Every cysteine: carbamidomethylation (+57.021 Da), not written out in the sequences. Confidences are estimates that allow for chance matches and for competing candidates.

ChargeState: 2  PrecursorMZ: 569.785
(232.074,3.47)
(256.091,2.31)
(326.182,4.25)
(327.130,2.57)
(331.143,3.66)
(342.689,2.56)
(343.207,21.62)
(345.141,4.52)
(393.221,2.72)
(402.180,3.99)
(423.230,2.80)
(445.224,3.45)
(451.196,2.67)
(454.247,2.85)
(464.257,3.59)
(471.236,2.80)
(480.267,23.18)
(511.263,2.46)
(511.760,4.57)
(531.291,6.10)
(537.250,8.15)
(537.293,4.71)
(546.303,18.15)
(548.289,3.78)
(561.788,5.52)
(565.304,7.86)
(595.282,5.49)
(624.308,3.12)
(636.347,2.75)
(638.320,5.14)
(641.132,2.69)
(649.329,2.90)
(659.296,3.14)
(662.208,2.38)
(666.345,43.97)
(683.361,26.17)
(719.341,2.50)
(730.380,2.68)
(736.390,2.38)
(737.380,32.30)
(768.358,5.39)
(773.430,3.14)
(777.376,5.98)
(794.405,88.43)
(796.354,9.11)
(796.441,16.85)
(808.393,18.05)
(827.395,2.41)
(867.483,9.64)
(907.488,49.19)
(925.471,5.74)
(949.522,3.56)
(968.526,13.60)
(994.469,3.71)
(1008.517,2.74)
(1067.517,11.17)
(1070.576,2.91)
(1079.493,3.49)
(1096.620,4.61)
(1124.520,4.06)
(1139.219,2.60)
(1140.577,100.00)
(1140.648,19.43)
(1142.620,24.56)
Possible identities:
1) ACIGAWHPAR (0.99)
Mods: only the fixed ones | Elemental formula: C50H75N17O12S | Monoisotopic mass: 1137.5502 Da | Matched intensity: 44% | Backbone bonds with an ion: 7 of 9 | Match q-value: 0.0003 | Termini: one end was not made by the enzyme
Ion assignments:
232.07: b2+
326.18: y3-NH3+
331.14: int CIG
343.21: y3+
402.18: b4+
454.25: y8++
480.27: y4+
659.30: b6+
666.35: y5+
737.38: y6+
768.36: a7+
777.38: y7-NH3+
794.41: y7+
796.35: b7+
907.49: y8+
1067.52: y9+

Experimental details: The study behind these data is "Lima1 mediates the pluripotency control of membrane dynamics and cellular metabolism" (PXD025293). Organism of origin: Mus musculus. The sample: treatment: proximity-dependent biotinylation of Lima1 interactors; extract: anti-biotin antibody enrichment of biotinylated peptides. The digestion used trypsin. The spectra were recorded on timsTOF Pro. Note that fragments of known charge are reported as if singly charged.